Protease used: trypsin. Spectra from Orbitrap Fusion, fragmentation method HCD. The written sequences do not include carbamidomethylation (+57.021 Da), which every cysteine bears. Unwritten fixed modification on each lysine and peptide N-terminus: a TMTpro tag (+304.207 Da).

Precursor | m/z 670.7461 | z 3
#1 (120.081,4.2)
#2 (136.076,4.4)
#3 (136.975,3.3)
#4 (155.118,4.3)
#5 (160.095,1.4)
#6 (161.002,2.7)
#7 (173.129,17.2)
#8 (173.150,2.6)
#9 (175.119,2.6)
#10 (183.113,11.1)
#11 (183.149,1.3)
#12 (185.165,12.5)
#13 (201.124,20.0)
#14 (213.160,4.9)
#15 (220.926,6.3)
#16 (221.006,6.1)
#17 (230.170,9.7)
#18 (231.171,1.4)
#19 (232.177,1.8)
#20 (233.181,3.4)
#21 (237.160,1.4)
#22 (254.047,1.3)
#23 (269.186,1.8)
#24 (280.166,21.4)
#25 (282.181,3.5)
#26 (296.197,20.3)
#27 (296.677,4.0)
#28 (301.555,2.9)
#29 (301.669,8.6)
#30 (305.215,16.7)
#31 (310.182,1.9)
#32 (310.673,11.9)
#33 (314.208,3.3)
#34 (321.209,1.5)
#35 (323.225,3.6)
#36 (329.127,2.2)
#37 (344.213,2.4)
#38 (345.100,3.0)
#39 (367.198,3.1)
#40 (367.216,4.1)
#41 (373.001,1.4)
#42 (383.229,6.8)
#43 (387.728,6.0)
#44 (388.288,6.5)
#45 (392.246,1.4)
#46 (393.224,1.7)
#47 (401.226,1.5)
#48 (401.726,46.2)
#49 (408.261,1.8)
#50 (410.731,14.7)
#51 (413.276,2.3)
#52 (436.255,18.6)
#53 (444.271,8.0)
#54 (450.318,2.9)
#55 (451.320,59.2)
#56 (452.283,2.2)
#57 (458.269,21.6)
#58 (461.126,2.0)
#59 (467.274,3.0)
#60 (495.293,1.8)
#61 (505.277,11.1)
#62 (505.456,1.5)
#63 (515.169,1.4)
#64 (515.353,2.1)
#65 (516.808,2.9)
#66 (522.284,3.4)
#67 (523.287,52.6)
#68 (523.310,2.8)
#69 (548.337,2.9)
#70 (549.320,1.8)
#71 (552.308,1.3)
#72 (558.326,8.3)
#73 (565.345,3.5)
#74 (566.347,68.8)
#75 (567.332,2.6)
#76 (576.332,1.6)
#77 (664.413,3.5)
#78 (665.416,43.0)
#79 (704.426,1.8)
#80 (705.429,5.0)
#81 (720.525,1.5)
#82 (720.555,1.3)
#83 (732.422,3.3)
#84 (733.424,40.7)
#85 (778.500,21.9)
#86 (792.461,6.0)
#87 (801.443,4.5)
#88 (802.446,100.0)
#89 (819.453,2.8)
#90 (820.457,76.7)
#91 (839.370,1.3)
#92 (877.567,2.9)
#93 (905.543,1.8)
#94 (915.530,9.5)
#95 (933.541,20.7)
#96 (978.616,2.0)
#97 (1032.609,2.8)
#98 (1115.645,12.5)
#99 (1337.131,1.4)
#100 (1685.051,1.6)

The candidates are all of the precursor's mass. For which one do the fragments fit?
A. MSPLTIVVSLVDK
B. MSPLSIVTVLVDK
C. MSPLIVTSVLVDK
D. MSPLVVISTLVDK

Option B.

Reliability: 0.99
What each peak is:
m/z 173.129: int LS-CO
m/z 183.113: int LS-H2O
m/z 185.165: int IV-CO
m/z 201.124: int LS
m/z 213.160: int IV
m/z 296.197: int LSI-H2O
m/z 305.215: intact tag
m/z 314.208: int LSI
m/z 408.261: a1
m/z 413.276: int LSIV
m/z 436.255: b1
m/z 451.320: y1
m/z 495.293: a2
m/z 505.277: b2-H2O
m/z 523.287: b2
m/z 548.337: y2-H2O
m/z 549.320: y2-NH3
m/z 566.347: y2
m/z 665.416: y3
m/z 705.429: a4
m/z 733.424: b4
m/z 778.500: y4
m/z 792.461: a5
m/z 802.446: b5-H2O
m/z 820.457: b5
m/z 877.567: y5
m/z 905.543: a6
m/z 915.530: b6-H2O
m/z 933.541: b6
m/z 978.616: y6
m/z 1032.609: b7
m/z 1115.645: b8-H2O